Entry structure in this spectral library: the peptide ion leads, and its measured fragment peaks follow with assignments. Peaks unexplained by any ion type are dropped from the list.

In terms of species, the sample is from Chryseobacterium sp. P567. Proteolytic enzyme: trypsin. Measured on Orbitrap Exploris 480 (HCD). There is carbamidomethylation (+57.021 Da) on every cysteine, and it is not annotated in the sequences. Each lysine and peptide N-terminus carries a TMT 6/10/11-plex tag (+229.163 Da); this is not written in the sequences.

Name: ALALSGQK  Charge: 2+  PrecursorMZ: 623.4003
- 230.170  100 whole tag
- 273.212  27 a1
- 301.207  67 b1
- 376.276  33 y1
- 386.297  13 a2
- 414.291  54 b2
- 457.334  6 a3
- 485.328  75 b3
- 487.308  3 y2-NH3
- 504.334  10 y2
- 544.330  6 y3-NH3
- 561.355  38 y3
- 570.418  6 a4
- 598.412  44 b4
- 614.396  12 prec-H2O^2
- 630.377  3 y4-H2O
- 648.387  66 y4
- 657.445  3 a5
- 685.444  24 b5
- 742.466  10 b6
- 761.471  45 y5
- 832.508  55 y6
- 842.528  5 a7
- 870.523  16 b7
- 945.592  39 y7
Confidence: 0.99